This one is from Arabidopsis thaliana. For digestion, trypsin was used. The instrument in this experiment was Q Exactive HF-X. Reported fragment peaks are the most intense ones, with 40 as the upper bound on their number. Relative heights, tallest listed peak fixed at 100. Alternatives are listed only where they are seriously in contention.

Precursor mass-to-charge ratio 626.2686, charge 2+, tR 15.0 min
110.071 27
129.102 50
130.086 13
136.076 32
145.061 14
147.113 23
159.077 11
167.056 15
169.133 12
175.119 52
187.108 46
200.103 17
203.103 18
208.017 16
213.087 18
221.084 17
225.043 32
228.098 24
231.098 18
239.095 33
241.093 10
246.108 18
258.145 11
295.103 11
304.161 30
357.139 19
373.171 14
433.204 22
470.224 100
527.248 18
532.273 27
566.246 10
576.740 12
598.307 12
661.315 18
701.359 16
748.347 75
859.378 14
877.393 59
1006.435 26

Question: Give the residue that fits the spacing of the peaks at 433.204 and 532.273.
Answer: Measured gap 99.069 versus residue mass 99.068: a match to valine (V).

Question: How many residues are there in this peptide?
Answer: 11 residues in total.

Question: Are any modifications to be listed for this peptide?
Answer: Modifications to report: none.

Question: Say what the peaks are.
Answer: y1 +R = 175.119, y2 +E = 304.161, y3 +E = 433.204, y4 +V = 532.273, y5 +E = 661.315, y6 +S = 748.347, y7 +E = 877.393, y8 +E = 1006.435, b2 +SG = 145.061, b3 +T = 246.108, y7-H2O = 859.378, b3-H2O = 228.098, b4-H2O = 357.139

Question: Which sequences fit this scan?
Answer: SGTEESEVEER
Posterior probability: 0.99
Other contenders: none close